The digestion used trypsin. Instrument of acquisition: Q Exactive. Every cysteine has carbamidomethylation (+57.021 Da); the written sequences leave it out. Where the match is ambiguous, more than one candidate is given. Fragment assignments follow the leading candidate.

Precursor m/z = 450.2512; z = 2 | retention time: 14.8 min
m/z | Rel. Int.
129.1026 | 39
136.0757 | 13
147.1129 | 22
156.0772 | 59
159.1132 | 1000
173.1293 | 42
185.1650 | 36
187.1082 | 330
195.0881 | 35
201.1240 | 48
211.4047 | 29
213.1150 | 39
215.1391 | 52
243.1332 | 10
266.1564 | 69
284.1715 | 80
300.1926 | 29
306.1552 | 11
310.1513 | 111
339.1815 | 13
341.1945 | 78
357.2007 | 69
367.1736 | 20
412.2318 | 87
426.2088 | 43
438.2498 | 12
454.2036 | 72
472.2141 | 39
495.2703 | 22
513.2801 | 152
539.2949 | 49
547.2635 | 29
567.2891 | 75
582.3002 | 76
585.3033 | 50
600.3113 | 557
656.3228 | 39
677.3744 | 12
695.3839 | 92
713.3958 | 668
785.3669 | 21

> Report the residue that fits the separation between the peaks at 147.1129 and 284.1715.
Gap of 137.0586 observed, consistent with residue mass 137.0589 for histidine (H).

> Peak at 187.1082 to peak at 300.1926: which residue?
Observed 113.0844, residue mass 113.0841, matched to leucine or isoleucine (L/I).

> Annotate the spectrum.
159.1132 a2
713.3958 y7
600.3113 y6
187.1082 b2
513.2801 y5
695.3839 y7-H2O
412.2318 y4
284.1715 y2
341.1945 y3
582.3002 y6-H2O
357.2007 y7^2+
201.1240 IS internal
173.1293 IS-CO internal
129.1026 y1-H2O
195.0881 GH internal
300.1926 b3
147.1129 y1
495.2703 y5-H2O
367.1736 TAGH internal

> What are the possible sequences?
* SVISTAGHK (99%)

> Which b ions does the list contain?
b2 and b3.

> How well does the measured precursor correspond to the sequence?
The calculated value is m/z 450.2509, and the resulting error is +0.7 ppm.

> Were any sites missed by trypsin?
It has none.